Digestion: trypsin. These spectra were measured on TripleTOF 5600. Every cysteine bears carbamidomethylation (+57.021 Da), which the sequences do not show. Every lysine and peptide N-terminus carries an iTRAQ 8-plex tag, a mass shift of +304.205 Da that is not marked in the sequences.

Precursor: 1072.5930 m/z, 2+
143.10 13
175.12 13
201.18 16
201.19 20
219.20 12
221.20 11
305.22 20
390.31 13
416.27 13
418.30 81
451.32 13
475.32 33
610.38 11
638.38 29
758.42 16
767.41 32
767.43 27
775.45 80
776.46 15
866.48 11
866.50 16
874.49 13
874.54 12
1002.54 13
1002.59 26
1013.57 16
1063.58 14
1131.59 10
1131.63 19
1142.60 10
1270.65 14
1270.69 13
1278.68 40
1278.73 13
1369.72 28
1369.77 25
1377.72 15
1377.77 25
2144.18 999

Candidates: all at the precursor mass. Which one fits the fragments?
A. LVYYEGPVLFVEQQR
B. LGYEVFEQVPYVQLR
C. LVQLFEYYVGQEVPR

Choice B, LGYEVFEQVPYVQLR.

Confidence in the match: 99%
Assignments: 416.27: y3 +QLR, 775.45: y6 +PYV, 1131.63: y9 +EQV, 1278.68: y10 +F, 1377.77: y11 +V, 418.30: b1 +L, 475.32: b2 +G, 638.38: b3 +Y, 767.43: b4 +E, 866.50: b5 +V, 1013.57: b6 +F, 1142.60: b7 +E, 1270.65: b8 +Q, 1369.72: b9 +V, 758.42: y6-NH3, 610.38: a3, 1063.58: precursor-H2O^2+, 2144.18: precursor, 305.22: tag ion